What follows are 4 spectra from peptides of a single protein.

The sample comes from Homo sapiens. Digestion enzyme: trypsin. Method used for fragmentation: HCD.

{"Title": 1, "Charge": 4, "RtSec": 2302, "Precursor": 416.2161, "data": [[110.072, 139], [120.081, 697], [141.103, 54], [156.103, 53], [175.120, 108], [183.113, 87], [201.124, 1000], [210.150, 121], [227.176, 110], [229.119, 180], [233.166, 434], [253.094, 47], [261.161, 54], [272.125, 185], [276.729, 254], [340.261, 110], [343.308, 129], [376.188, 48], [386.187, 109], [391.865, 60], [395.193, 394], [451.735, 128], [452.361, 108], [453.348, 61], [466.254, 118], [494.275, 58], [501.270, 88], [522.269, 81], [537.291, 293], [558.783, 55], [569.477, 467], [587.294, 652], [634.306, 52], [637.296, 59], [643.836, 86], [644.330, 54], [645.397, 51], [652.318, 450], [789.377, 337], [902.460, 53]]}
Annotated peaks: 175.120 [y1] | 466.254 [y4] | 537.291 [y5] | 652.318 [y6] | 789.377 [y7] | 395.193 [y7++] | 902.460 [y8] | 451.735 [y8++] | 501.270 [y9++] | 558.783 [y10++] | 587.294 [y11++] | 391.865 [y11+++] | 643.836 [y12++] | 229.119 [b2] | 376.188 [b3] | 201.124 [a2] | 233.166 [internal LF-CO] | 253.094 [internal HN(deam)] | 261.161 [internal LF] | 272.125 [internal GDV] | 110.072 [imm(H)] | 120.081 [imm(F)]
Candidate: DLFIGDVIHN(deam)AGPHR, 99%

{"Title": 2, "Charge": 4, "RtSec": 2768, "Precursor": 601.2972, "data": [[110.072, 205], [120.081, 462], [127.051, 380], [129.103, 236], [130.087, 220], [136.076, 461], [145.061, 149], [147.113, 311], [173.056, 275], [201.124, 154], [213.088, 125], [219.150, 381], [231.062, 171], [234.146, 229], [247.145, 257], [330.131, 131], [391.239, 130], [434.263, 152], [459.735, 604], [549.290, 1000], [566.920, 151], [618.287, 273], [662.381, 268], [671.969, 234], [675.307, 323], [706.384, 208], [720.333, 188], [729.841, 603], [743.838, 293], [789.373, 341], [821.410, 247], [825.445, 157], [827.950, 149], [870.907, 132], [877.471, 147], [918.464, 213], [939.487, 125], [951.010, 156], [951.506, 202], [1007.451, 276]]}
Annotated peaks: 147.113 [y1] | 234.146 [y2] | 434.263 [y4] | 549.290 [y5] | 662.381 [y6] | 825.445 [y7] | 939.487 [y8] | 877.471 [y15++] | 951.010 [y16++] | 173.056 [b2] | 789.373 [b14++] | 870.907 [b15++] | 129.103 [y1-H2O] | 130.087 [y1-NH3] | 145.061 [a2] | 201.124 [internal SL] | 219.150 [internal VF-CO] | 231.062 [internal DD] | 247.145 [internal VF] | 330.131 [internal DDV] | 110.072 [imm(H)] | 120.081 [imm(F)] | 136.076 [imm(Y)] | 951.506 [y16++ isotope]
Candidate: GDDDVFVNTHHILNYLN(deam)SLSK, 99%

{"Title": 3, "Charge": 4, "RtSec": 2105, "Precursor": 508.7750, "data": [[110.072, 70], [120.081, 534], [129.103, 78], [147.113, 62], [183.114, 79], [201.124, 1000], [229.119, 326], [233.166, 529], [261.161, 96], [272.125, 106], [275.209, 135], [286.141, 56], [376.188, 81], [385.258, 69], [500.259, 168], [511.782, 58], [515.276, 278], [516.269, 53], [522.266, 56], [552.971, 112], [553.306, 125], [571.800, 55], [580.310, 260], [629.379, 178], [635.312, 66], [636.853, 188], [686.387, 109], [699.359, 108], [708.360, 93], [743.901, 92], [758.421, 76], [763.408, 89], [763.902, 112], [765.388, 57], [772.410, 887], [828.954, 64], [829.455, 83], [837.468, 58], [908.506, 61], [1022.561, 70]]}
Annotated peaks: 147.113 [y1] | 275.209 [y2] | 837.468 [y7] | 908.506 [y8] | 1022.561 [y9] | 511.782 [y9++] | 580.310 [y10++] | 636.853 [y11++] | 686.387 [y12++] | 743.901 [y13++] | 772.410 [y14++] | 515.276 [y14+++] | 828.954 [y15++] | 552.971 [y15+++] | 229.119 [b2] | 376.188 [b3] | 129.103 [y1-H2O] | 571.800 [y10-NH3++] | 763.902 [y14-NH3++] | 201.124 [a2] | 233.166 [internal LF-CO] | 261.161 [internal LF] | 272.125 [internal GDV] | 286.141 [internal IGD] | 110.072 [imm(H)] | 120.081 [imm(F)] | 553.306 [y15+++ isotope] | 829.455 [y15++ isotope]
Candidate: DLFIGDVIHNAGPHRDKK, 99%

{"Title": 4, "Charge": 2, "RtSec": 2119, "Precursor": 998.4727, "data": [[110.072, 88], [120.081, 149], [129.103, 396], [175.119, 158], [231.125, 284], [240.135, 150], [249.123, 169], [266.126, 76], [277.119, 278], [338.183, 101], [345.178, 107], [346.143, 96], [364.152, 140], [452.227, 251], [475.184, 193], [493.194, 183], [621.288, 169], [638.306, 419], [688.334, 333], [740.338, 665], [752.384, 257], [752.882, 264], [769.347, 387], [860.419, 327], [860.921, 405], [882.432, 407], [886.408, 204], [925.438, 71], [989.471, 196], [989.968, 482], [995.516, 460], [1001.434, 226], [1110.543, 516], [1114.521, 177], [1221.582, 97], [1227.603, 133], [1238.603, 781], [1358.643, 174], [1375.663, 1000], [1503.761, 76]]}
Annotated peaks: 175.119 [y1] | 338.183 [y2] | 452.227 [y3] | 638.306 [y4] | 769.347 [y5] | 882.432 [y6] | 995.516 [y7] | 1110.543 [y8] | 1238.603 [y9] | 1375.663 [y10] | 688.334 [y10++] | 1503.761 [y11] | 752.384 [y11++] | 860.419 [y13++] | 277.119 [b2] | 364.152 [b3] | 493.194 [b4] | 621.288 [b5] | 886.408 [b7] | 1001.434 [b8] | 1114.521 [b9] | 1227.603 [b10] | 1358.643 [b11] | 1221.582 [y9-NH3] | 346.143 [b3-H2O] | 475.184 [b4-H2O] | 740.338 [b6-H2O] | 249.123 [a2] | 989.471 [p-H2O++] | 989.968 [p-NH3++] | 266.126 [internal HQ] | 345.178 [internal SEK] | 110.072 [imm(H)] | 120.081 [imm(F)] | 752.882 [y11++ isotope] | 860.921 [y13++ isotope]
Candidate: FESEKHQDILMWNYR, 99%

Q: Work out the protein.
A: N-acetyllactosaminide beta-1,3-N-acetylglucosaminyltransferase 2 (B3GNT2, Q9NY97).

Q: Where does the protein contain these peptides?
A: FESEKHQDILMWNYR (200-214), GDDDVFVNTHHILNYLNSLSK (244-264), DLFIGDVIHNAGPHR (269-283), DLFIGDVIHNAGPHRDKK (269-286).

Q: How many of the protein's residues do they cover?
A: 54 of 397 residues (14%).